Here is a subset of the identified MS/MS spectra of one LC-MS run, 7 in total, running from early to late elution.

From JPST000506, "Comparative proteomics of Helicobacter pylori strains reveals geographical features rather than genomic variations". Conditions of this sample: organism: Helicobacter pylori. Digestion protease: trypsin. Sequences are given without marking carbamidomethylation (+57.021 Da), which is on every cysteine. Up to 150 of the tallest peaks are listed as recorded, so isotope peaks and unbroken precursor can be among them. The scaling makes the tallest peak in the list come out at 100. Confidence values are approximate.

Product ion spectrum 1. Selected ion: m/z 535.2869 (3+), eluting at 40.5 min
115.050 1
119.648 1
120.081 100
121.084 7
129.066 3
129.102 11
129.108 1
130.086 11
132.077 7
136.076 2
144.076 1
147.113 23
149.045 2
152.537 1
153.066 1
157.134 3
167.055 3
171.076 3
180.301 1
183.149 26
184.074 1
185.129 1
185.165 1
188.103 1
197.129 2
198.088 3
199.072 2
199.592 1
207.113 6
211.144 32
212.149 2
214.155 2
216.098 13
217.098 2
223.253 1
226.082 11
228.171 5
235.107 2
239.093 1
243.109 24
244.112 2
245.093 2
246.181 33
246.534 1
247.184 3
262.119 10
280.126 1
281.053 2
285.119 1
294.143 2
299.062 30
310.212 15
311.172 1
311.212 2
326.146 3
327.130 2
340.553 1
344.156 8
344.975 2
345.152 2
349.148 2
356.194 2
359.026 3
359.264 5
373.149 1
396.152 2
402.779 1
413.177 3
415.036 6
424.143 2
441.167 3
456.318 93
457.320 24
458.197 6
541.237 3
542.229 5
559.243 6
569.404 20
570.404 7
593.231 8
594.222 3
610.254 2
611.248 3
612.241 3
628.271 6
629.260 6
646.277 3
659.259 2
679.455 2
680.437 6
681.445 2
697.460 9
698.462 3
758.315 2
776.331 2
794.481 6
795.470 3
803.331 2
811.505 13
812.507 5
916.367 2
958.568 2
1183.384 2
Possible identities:
#1 TNQNTSFNQIPIVK (near certain)
Modified residues: none; Monoisotopic mass: 1602.8366 Da; Bonds covered: 12 of 13; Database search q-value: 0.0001; From protein: Multifunctional fusion protein (rpoB, A0A387K3W6); Species: Helicobacter pylori; Measured neutral mass: 1602.839 Da; Residues the ladder does not order: T1-N2
Ions assigned: 120.08 immonium F, 121.08 immonium F iso1, 129.10 y1-H2O+, 130.09 y1-NH3+, 147.11 y1+, 183.15 int(IP-CO), 188.10 a2+, 198.09 b2-H2O+, 199.07 b2-NH3+, 207.11 int(SF-CO), 211.14 int(IP), 212.15 int(IP) iso1, 216.10 b2+, 217.10 int(SF-H2O), 228.17 y2-H2O+, 235.11 int(SF), 243.11 int(NQ), 244.11 int(NQ) iso1, 246.18 y2+, 247.18 y2+ iso1, 262.12 int(FN), 310.21 int(PIV), 326.15 b3-H2O+, 327.13 b3-NH3+, 344.16 b3+, 349.15 int(SFN), 356.19 int(NQI), 359.26 y3+, 441.17 b4-NH3+, 456.32 y4+, 457.32 y4+ iso1, 458.20 b4+, 541.24 b5-H2O+, 542.23 b5-NH3+, 559.24 b5+, 569.40 y5+, 570.40 y5+ iso1, 628.27 b6-H2O+, 629.26 b6-NH3+, 646.28 b6+, 680.44 y6-NH3+, 681.45 y6-NH3+ iso1, 697.46 y6+, 698.46 y6+ iso1, 776.33 b7-NH3+, 794.48 y7-NH3+, 811.51 y7+, 812.51 y7+ iso1, 958.57 y8+

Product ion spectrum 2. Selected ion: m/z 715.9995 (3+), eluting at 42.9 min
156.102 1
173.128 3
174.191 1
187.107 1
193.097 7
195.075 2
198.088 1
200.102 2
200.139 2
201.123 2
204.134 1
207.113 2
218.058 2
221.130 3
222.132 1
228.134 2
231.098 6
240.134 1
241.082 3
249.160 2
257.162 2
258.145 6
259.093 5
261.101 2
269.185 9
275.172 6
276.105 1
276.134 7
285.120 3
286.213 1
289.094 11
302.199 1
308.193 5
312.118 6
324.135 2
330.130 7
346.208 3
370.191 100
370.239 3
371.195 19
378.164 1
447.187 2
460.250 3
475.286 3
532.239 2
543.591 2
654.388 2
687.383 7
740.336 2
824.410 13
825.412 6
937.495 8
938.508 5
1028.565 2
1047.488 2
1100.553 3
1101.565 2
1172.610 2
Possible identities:
#1 AGCSCAGPYGHDLLNLNAQK (very likely)
Modified residues: only the fixed ones; Monoisotopic mass: 2144.9732 Da; Bonds covered: 6 of 19; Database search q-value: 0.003; Measured neutral mass: 2144.977 Da; Residues the ladder does not order: A1-C3, S4-H11, D12-L14, N15-L16, Q19-K20
Ions assigned: 257.16 y2-H2O+, 258.15 y2-NH3+, 261.10 a3+, 275.17 y2+, 289.09 b3+, 346.21 y3+, 460.25 y4+, 687.38 y6+, 1028.57 y9+
Probably co-isolated: EEAYIDAYSLQK, charge 2, m/z 715.35; its peaks: 259.09 b2+, 330.13 b3+, 475.29 y4+, 824.41 y7+, 937.50 y8+, 1100.55 y9+

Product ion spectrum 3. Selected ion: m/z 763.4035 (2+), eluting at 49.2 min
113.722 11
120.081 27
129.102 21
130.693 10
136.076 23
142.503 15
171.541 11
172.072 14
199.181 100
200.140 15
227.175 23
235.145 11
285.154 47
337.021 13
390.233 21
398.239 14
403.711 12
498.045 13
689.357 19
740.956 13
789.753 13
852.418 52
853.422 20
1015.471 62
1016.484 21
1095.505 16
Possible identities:
#1 LLGNLYYNGQGVSK (very likely)
Modified residues: none; Monoisotopic mass: 1524.7936 Da; Bonds covered: 5 of 13; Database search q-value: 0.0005; From protein: Beta-lactamase HcpA (hcpA, O25001); Species: Helicobacter pylori; Measured neutral mass: 1524.792 Da; Residues the ladder does not order: G3-N4, L5-Y6, N8-Q10, G11-K14
Ions assigned: 129.10 y1-H2O+, 136.08 immonium Y, 172.07 int(GN), 199.18 a2+, 227.18 b2+, 285.15 int(LGN), 390.23 y4+, 398.24 b4+, 689.36 y7+, 852.42 y8+, 853.42 y8+ iso1

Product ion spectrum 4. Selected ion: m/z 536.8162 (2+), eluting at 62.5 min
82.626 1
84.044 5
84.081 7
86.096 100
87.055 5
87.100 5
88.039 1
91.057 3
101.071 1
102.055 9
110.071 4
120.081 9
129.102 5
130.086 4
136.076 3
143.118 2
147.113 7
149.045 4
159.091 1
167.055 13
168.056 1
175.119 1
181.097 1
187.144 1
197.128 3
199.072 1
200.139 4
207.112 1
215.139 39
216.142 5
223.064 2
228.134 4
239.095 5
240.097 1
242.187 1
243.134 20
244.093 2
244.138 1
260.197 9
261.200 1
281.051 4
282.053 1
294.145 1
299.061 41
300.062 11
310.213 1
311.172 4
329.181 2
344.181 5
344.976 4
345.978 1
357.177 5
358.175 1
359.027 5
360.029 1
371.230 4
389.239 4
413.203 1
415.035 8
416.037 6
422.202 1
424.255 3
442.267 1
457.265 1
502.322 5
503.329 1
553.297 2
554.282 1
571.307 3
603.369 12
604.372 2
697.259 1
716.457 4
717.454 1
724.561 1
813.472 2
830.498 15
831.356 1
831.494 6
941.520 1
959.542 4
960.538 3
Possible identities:
#1 LENLTLELK (near certain)
Modified residues: none; Monoisotopic mass: 1071.6176 Da; Bonds covered: 8 of 8; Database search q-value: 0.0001; Measured neutral mass: 1071.618 Da; Residues the ladder does not order: none
Ions assigned: 84.04 immonium E-H2O, 84.08 immonium K-NH3, 86.10 immonium L/I, 87.06 immonium N, 87.10 immonium L/I iso1, 102.06 immonium E, 129.10 y1-H2O+, 130.09 y1-NH3+, 147.11 y1+, 200.14 int(NL-CO), 215.14 a2+, 216.14 a2+ iso1, 228.13 int(NL), 242.19 y2-H2O+, 243.13 b2+, 244.09 int(EN), 244.14 b2+ iso1, 260.20 y2+, 261.20 y2+ iso1, 329.18 a3+, 344.18 int(TLE), 357.18 b3+, 371.23 y3-H2O+, 389.24 y3+, 442.27 int(NLTL), 457.27 int(LTLE), 502.32 y4+, 503.33 y4+ iso1, 553.30 b5-H2O+, 554.28 b5-NH3+, 571.31 b5+, 603.37 y5+, 604.37 y5+ iso1, 716.46 y6+, 717.45 y6+ iso1, 813.47 y7-NH3+, 830.50 y7+, 941.52 y8-H2O+, 959.54 y8+, 960.54 y8+ iso1

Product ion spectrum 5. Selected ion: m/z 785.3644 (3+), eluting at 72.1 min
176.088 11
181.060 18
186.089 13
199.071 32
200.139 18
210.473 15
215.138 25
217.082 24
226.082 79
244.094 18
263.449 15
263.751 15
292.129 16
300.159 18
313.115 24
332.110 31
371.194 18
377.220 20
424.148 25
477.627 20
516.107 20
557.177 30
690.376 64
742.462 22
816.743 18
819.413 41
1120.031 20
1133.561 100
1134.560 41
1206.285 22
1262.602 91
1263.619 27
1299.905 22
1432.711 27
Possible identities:
#1 ENSEDIYAGIEWQEGSAEAKK (very likely)
Modified residues: none; Monoisotopic mass: 2353.0710 Da; Bonds covered: 6 of 20; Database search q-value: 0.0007; From protein: Isocitrate dehydrogenase [NADP] (icd, P56063); Species: Helicobacter pylori; Measured neutral mass: 2353.071 Da; Residues the ladder does not order: E1-N2, S3-A8, G9-I10, W12-Q13, G15-K21
Ions assigned: 199.07 int(SE-H2O), 200.14 int(AK), 217.08 int(SE), 226.08 b2-H2O+, 244.09 b2+, 292.13 int(YAG), 313.12 b3-H2O+, 332.11 int(SED), 371.19 int(AGIE), 557.18 b5-H2O+, 690.38 y7+, 819.41 y8+, 1133.56 y10+, 1134.56 y10+ iso1, 1262.60 y11+, 1432.71 y13+

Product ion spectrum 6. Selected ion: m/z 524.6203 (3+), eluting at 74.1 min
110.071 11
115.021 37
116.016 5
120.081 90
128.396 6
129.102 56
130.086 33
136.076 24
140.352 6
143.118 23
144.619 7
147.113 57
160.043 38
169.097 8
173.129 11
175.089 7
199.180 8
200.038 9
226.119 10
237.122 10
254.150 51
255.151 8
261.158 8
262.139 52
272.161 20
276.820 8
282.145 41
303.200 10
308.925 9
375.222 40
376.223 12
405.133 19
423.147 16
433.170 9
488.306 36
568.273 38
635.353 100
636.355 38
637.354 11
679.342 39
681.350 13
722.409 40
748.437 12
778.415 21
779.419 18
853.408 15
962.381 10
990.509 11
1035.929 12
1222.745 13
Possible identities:
#1 VPQNEIIVFNDGVK (very likely)
Modified residues: none; Monoisotopic mass: 1570.8355 Da; Bonds covered: 6 of 13; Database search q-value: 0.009; Measured neutral mass: 1570.839 Da; Residues the ladder does not order: V1-E5, F9-D11, G12-V13
Ions assigned: 120.08 immonium F, 129.10 y1-H2O+, 130.09 y1-NH3+, 147.11 y1+, 303.20 y3+, 568.27 b5+, 679.34 y6+, 681.35 b6+, 778.42 y7+, 779.42 y7+ iso1

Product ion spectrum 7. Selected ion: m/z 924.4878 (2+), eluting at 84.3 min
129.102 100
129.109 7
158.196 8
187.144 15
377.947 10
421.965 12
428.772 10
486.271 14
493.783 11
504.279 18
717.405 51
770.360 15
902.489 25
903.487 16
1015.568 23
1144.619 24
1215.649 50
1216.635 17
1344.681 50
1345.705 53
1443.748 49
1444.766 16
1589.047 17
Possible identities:
#1 EFKVEAEIGQPQVAFR (very likely)
Modified residues: none; Monoisotopic mass: 1846.9577 Da; Bonds covered: 7 of 15; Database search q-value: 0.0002; From protein: Elongation factor G (fusA, P56002); Species: Helicobacter pylori; Measured neutral mass: 1846.961 Da; Residues the ladder does not order: E1-K3, G9-Q10, P11-R16
Ions assigned: 486.27 b4-H2O+, 504.28 b4+, 717.41 y6+, 902.49 y8+, 903.49 y8+ iso1, 1015.57 y9+, 1144.62 y10+, 1215.65 y11+, 1344.68 y12+, 1443.75 y13+